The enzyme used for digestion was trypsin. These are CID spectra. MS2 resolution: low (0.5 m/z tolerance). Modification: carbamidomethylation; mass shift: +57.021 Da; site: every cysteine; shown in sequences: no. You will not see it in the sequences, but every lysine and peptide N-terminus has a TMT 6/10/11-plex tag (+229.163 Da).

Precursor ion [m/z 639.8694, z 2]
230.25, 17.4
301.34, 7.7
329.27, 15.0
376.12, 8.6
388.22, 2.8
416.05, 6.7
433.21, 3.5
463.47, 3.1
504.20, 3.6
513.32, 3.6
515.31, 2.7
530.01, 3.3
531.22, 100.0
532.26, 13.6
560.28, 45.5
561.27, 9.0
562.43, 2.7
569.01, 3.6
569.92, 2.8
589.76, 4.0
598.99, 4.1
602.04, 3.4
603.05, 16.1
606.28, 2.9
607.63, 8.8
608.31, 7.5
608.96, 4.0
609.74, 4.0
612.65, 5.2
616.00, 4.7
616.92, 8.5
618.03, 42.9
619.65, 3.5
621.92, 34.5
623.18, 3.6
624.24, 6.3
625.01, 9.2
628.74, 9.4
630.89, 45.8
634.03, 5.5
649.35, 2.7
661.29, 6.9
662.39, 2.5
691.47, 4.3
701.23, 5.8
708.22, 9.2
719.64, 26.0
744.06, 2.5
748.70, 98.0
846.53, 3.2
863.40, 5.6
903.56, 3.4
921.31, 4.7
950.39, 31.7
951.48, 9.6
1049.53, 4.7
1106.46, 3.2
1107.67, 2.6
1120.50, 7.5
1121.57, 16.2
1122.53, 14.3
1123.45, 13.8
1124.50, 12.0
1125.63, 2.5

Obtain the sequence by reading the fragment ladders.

A neutral mass of 1277.724 Da follows from the precursor at m/z 639.8694 with charge 2+.

From a start of water plus a proton (19.018), the y ions read from the C-terminal end:
y1 376.12: +357.10 = K(+229.16)
y3 560.28: +184.16 = tentatively A + L/I, or P + S, order unknown
y4 661.29: +101.01 = T
y5 748.70: +87.41 = S
y6 863.40: +114.70 = D
y7 950.39: +86.99 = S
From the final y ion to the full peptide (MH+): 328.34 = V with the terminal +229.16

The b ladder begins at 1.007 (a proton) and is read from the N-terminus:
b1 329.27: +328.26 = V with the terminal +229.16
b2 416.05: +86.78 = S
b3 531.22: +115.17 = D
b4 618.03: +86.81 = S
b(n) 903.56: +285.53 = tentatively E + R, or V + W, order unknown
Last b ion to MH+ minus water: 357.16 = K(+229.16)

So far the sequence reads VSDST<gap 184.16>K, with masses in place of the unread parts.

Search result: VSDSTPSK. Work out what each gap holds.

PS accounts for the 184.16 gap (calc. 184.085).
Total: 1277.723 Da calculated, 1277.724 Da from the precursor.

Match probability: 0.99
Fragment matches:
329.27  b1
376.12  y1
388.22  a2
416.05  b2
513.32  b3-H2O
531.22  b3
532.26  b3 M+1
560.28  y3
561.27  y3 M+1
618.03  b4
630.89  prec-H2O^2+
661.29  y4
662.39  y4 M+1
701.23  b5-H2O
748.70  y5
863.40  y6
903.56  b7
950.39  y7
951.48  y7 M+1